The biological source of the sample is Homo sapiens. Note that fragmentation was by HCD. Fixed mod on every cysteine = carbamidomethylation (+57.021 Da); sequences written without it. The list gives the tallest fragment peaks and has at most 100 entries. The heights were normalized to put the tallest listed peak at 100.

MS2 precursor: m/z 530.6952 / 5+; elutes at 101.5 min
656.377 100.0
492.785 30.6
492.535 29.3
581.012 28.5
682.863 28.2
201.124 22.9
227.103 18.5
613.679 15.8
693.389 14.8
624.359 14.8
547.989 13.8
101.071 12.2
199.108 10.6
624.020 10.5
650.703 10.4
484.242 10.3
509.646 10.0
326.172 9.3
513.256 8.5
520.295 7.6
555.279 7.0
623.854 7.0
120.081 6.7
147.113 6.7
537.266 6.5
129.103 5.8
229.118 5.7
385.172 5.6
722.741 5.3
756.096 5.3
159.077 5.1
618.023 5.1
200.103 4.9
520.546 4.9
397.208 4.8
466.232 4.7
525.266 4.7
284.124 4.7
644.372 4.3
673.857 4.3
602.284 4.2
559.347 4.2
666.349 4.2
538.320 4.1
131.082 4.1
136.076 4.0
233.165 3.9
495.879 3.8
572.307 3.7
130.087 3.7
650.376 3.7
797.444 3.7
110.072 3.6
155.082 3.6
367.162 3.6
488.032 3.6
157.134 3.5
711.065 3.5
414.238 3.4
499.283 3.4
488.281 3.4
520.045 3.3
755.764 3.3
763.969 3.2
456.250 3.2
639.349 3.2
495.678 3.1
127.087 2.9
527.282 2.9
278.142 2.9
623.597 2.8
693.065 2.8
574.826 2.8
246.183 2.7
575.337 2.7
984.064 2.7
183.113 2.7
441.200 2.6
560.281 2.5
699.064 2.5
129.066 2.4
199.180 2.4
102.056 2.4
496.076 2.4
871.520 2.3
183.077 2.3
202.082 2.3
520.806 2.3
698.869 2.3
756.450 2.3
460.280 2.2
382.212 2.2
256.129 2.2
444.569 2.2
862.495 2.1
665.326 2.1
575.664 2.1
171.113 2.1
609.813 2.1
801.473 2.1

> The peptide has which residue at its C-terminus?
Lysine (K).

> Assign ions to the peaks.
- imm(Q), 101.071
- imm(E), 102.056
- y1-H2O, 129.103
- y1-NH3, 130.087
- a2, 131.082
- y1, 147.113
- b2, 159.077
- y2, 246.183
- b3, 256.129
- int. GPE, 284.124
- int. PEV, 326.172
- b4-H2O, 367.162
- b4, 385.172
- int. PEVA, 397.208
- int. PEVD, 441.200
- b5-H2O, 466.232
- b5, 484.242
- y14+++, 509.646
- int. PEVAQ, 525.266
- a6, 527.282
- b6-H2O, 537.266
- y15+++, 547.989
- b6, 555.279
- y16+++, 581.012
- y17+++, 624.020
- y17+++ isotope, 624.359
- y18+++, 656.377
- b7-H2O, 665.326
- y19+++, 699.064
- y20+++, 722.741
- y21+++, 755.764
- y21+++ isotope, 756.096
- y14++, 763.969
- y16-NH3++, 862.495
- y18++, 984.064

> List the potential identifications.
TGPEVAQPEVDTTLGRVRGRQVGVK, probability 0.99

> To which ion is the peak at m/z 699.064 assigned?
m/z 699.064, ion y19+++, the last 19 residues (QPEVDTTLGRVRGRQVGVK), charge 3+.